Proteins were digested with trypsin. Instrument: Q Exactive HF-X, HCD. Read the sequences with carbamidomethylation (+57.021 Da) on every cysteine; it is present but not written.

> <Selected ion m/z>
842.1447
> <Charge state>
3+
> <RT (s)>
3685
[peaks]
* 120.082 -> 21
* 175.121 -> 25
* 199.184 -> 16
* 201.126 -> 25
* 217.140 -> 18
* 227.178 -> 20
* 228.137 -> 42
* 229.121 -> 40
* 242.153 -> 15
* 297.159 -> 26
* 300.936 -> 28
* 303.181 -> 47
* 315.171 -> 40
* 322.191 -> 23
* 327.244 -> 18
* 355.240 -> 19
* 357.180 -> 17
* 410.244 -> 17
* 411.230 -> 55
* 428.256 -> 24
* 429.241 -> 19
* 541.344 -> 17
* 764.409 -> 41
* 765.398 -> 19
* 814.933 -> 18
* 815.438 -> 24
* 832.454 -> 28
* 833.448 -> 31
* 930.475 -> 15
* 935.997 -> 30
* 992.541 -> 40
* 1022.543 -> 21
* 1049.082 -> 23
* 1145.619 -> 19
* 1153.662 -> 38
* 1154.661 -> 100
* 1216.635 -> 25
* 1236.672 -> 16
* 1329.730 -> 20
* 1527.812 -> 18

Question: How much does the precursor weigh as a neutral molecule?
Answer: By the relation M = (m/z − 1.00728) × 3, M is 2523.412 Da.

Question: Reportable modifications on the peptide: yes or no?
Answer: Negative.

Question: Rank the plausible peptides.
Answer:
  INSLLIIETPGHTLGSISIFDQR - 99%

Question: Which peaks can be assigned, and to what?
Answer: 175.121 y1; 303.181 y2; 765.398 y6; 1022.543 y9; 1236.672 y11; 1527.812 y14; 764.409 y14 2+; 814.933 y15 2+; 935.997 y17 2+; 992.541 y18 2+; 1049.082 y19 2+; 228.137 b2; 315.171 b3; 428.256 b4; 541.344 b5; 297.159 b3-H2O; 410.244 b4-H2O; 411.230 b4-NH3; 199.184 LL-CO internal; 201.126 SL internal; 227.178 LL internal; 120.082 imm. F; 815.438 y15 2+ 13C

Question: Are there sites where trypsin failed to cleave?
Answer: The peptide contains none.

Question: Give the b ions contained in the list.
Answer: b2, b3, b4 and b5.

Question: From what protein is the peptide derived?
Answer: MBL fold metallo-hydrolase (RAK27_07620, A0AAW9K4A8, Carnobacterium maltaromaticum), residues 130 to 152.